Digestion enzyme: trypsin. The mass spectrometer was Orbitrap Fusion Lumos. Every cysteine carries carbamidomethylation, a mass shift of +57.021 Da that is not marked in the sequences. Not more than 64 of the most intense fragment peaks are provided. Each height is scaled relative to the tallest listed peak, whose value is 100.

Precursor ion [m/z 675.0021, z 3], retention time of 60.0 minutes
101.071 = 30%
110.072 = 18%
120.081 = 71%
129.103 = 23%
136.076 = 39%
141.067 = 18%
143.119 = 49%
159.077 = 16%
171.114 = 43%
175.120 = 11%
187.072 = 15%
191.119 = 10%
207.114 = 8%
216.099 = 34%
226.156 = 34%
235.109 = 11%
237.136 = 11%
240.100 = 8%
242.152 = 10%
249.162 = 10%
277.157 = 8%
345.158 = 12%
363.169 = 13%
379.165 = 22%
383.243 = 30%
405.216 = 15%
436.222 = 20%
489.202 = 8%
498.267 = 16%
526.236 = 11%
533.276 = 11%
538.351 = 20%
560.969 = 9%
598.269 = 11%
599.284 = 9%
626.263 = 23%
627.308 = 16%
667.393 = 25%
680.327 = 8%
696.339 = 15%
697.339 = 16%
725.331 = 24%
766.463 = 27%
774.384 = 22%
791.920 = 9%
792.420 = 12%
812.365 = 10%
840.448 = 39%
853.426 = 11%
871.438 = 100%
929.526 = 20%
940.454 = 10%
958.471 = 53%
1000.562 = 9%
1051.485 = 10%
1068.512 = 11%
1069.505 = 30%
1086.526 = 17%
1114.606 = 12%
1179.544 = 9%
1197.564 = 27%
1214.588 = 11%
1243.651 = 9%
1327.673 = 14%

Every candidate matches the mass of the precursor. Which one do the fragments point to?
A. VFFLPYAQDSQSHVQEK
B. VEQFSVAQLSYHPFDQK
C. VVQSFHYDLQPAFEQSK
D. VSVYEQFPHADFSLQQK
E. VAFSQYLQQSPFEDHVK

Option E. Totals of matched b and y ions: 0 for A, 0 for B, 0 for C, 0 for D and 15 for E.

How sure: near certain, 99%
Annotation:
| m/z | ion |
|---|---|
| 101.071 | Imm-Q |
| 110.072 | Imm-H |
| 120.081 | Imm-F |
| 129.103 | y1-H2O |
| 136.076 | Imm-Y |
| 143.119 | a2 |
| 171.114 | b2 |
| 207.114 | internal FS-CO |
| 216.099 | internal SQ |
| 235.109 | internal FS |
| 237.136 | internal HV |
| 242.152 | internal LQ |
| 249.162 | internal YL-CO |
| 277.157 | internal YL |
| 345.158 | internal FSQ-H2O |
| 363.169 | internal FSQ |
| 379.165 | internal SQY |
| 383.243 | y3 |
| 405.216 | b4 |
| 436.222 | y7++ |
| 489.202 | internal PFED |
| 498.267 | y4 |
| 526.236 | internal FSQY |
| 533.276 | b5 |
| 599.284 | y10-NH3++ |
| 626.263 | internal PFEDH |
| 627.308 | y5 |
| 696.339 | b6 |
| 725.331 | internal PFEDHV |
| 774.384 | y6 |
| 853.426 | y14++ |
| 871.438 | y7 |
| 940.454 | y8-H2O |
| 958.471 | y8 |
| 1068.512 | y9-H2O |
| 1069.505 | y9-NH3 |
| 1086.526 | y9 |
| 1197.564 | y10-NH3 |
| 1214.588 | y10 |
| 1327.673 | y11 |